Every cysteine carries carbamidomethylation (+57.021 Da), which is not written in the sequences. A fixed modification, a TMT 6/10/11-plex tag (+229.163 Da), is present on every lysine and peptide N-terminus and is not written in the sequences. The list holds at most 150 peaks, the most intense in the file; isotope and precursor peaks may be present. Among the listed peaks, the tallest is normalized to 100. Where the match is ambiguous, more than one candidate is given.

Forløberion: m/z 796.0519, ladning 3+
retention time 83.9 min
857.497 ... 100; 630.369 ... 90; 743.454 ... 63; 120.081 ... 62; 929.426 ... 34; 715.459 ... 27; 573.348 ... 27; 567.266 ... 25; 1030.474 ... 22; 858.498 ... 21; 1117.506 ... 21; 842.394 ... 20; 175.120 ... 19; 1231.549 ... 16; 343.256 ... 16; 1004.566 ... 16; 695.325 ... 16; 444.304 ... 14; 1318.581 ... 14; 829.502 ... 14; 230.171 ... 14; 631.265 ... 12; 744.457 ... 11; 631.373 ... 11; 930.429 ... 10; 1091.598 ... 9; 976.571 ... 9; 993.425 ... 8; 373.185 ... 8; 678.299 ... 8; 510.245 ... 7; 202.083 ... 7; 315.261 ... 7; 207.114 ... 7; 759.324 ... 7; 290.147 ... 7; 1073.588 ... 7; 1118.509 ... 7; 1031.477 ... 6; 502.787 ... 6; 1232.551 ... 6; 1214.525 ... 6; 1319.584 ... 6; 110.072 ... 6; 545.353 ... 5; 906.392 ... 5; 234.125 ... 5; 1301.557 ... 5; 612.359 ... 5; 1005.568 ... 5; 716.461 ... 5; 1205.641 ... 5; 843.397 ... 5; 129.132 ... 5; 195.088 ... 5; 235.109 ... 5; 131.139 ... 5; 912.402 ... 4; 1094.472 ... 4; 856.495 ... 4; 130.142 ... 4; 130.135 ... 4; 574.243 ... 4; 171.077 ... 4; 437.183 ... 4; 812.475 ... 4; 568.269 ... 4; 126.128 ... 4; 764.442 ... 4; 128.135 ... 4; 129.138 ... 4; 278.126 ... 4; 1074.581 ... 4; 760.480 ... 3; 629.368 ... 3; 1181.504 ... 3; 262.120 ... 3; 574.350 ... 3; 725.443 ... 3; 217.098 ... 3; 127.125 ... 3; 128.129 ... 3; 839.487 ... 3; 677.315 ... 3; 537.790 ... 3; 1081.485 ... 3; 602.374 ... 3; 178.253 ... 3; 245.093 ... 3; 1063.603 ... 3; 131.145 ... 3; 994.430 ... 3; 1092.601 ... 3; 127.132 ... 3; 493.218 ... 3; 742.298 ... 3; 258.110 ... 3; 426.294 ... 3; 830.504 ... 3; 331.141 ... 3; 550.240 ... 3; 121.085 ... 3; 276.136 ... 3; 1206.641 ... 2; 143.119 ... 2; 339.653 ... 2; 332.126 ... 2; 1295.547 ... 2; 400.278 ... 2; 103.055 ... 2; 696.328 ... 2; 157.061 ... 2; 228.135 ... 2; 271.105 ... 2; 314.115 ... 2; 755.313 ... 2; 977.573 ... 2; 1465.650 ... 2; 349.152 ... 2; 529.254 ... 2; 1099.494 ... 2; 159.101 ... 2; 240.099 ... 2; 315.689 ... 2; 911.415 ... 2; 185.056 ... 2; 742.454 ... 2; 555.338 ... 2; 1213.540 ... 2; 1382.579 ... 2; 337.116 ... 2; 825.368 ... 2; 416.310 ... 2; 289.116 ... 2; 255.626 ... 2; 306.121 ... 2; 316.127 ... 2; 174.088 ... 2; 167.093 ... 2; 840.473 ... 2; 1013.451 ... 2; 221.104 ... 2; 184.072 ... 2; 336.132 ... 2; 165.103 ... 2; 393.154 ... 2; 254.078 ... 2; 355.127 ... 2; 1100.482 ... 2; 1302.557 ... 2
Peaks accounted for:
imm(H)	110.072
imm(F)	120.081
imm(F) 13C	121.085
reporter ion	126.128
reporter ion	127.125
reporter ion	127.132
reporter ion	128.129
reporter ion	128.135
reporter ion	129.132
reporter ion	129.138
reporter ion	130.135
reporter ion	130.142
reporter ion	131.139
reporter ion	131.145
internal GH-CO	167.093
internal SN-CO	174.088
y1+	175.120
internal SN-H2O	184.072
internal GH	195.088
internal SN	202.083
internal FS-CO	207.114
internal FS-H2O	217.098
internal LN	228.135
whole tag	230.171
internal NF-CO	234.125
internal FS	235.109
internal NF	262.120
internal SNS-H2O	271.105
internal FQ	276.136
internal SNS	289.116
y2+	290.147
a1+	315.261
internal NFS-H2O	331.141
b1+	343.256
internal NFS	349.152
y3-CH4SO+	373.185
a2+	416.310
b2-H2O+	426.294
y3+	437.183
b2+	444.304
y4-CH4SO+	510.245
a3+	545.353
b3-H2O+	555.338
y5-CH4SO+	567.266
y5-CH4SO+ 13C	568.269
b3+	573.348
y4+	574.243
b3+ 13C	574.350
a4+	602.374
b4-H2O+	612.359
b4+	630.369
y5+	631.265
b4+ 13C	631.373
y6-CH4SO+	695.325
y6-CH4SO+ 13C	696.328
a5+	715.459
a5+ 13C	716.461
b5-H2O+	725.443
y6-NH3+	742.298
b5+	743.454
b5+ 13C	744.457
y6+	759.324
a6+	829.502
a6+ 13C	830.504
b6-H2O+	839.487
b6-NH3+	840.473
y7-CH4SO+	842.394
y7-CH4SO+ 13C	843.397
b6+	857.497
b6+ 13C	858.498
y7+	906.392
y8-CH4SO+	929.426
y8-CH4SO+ 13C	930.429
a7+	976.571
a7+ 13C	977.573
y8+	993.425
y8+ 13C	994.430
b7+	1004.566
b7+ 13C	1005.568
y18-H2O++	1013.451
y9-CH4SO+	1030.474
y9-CH4SO+ 13C	1031.477
a8+	1063.603
b8-H2O+	1073.588
b8+	1091.598
b8+ 13C	1092.601
y9+	1094.472
y10-CH4SO+	1117.506
y10-CH4SO+ 13C	1118.509
y10+	1181.504
b9+	1205.641
b9+ 13C	1206.641
y11-CH4SO+	1231.549
y11-CH4SO+ 13C	1232.551
y11+	1295.547
y12-CH4SO+	1318.581
y12-CH4SO+ 13C	1319.584
y12+	1382.579
y13-CH4SO+	1465.650
Candidates, best first:
1) LTEGLNFSNSTSFQGHM(+15.99)DR [very strong, 99%]
Mods: oxidation on M17
Molecular formula: C98[13C]4H157N28[15N]O35S
Bond coverage: 18 of 18
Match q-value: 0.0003
From protein: O-antigen ligase-related domain-containing protein (Dhaf_4494, B8FWJ7)
Protein positions: 301-319
Stretches of unproven order: none

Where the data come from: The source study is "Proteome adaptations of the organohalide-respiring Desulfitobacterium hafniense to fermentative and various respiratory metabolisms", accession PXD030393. Sample species: Desulfitobacterium hafniense DCB-2. Conditions of this sample: strain: DCB-2; material: cells; extract: OFF-Gel peptide fraction; fraction: 05. The proteins were cleaved with trypsin. The fragmentation method was HCD, and the measurements were made on Orbitrap Fusion Lumos.